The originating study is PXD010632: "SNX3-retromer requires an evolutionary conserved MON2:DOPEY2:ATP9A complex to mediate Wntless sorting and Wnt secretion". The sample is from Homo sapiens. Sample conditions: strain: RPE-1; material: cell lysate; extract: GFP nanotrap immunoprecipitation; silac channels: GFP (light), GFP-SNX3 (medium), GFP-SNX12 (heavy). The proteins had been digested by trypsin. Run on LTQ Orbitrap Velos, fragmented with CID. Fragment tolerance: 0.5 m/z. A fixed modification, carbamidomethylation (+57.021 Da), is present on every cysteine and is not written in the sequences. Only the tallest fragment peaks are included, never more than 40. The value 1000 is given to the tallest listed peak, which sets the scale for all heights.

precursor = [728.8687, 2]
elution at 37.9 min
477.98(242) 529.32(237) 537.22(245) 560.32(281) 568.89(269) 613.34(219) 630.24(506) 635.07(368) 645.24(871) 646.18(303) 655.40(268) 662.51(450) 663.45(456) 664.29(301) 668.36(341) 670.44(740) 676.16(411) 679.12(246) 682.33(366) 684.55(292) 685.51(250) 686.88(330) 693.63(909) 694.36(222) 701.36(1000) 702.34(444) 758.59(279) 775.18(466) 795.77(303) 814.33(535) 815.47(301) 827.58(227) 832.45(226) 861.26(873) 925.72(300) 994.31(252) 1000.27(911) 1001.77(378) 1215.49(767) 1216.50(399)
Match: IQGSAGEIATSQER(+10.01) (90%)
Modified residues: a heavy SILAC label on R14 | Chemical formula: C52[13C]6H99N15[15N]4O24 | Calculated monoisotopic mass: 1455.7193 Da | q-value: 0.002 | Source protein: NFX1-type zinc finger-containing protein 1 (ZNFX1, Q9P2E3) | Location: 1650-1663 | Residues whose order the peaks leave open: I1-Q2, G3-A5, G6-E7, S11-R14
Fragment assignments: y4+ (529.32), y5+ (630.24), y6+ (701.36), y6+ M+1 (702.34), y7+ (814.33), y7+ M+1 (815.47), y9+ (1000.27), y12+ (1215.49), y12+ M+1 (1216.50)